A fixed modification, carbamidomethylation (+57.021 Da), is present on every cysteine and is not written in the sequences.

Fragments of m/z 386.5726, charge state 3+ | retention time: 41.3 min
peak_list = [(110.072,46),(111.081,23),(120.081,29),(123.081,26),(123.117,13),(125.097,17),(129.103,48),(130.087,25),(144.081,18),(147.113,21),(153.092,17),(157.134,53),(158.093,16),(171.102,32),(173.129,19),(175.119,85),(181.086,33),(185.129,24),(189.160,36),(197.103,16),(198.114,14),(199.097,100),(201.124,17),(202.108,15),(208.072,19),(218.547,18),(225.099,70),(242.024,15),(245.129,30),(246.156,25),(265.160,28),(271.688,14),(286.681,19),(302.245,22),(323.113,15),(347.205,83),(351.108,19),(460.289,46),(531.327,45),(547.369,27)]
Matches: {"LSK(+114.04)ALALTAR": "confident"}
Mods: a diglycine remnant of ubiquitin on K3
Chemical formula: C50H92N16O15
Matched intensity: 27%
Backbone bonds with an ion: 6 of 9
Taxon: Homo sapiens
Measured neutral mass: 1156.696 Da
Fragment ions: 158.093 [y1-NH3+], 173.129 [a2+], 175.119 [y1+], 201.124 [b2+], 246.156 [y2+], 347.205 [y3+], 460.289 [y4+], 531.327 [y5+]

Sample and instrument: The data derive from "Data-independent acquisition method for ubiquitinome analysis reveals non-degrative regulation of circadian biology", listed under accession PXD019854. Taxonomy: Homo sapiens. Sample details: strain: U2OS; material: cells; treatment: MG132 (proteasome inhibitor); dose: 10 µM; time: 4 h; medium: DMEM with 10% fetal bovine serum; extract: diGly (K-ε-GG) antibody enrichment; fraction: pool P2. Enzyme: trypsin. Recorded with HCD fragmentation (instrument: Q Exactive).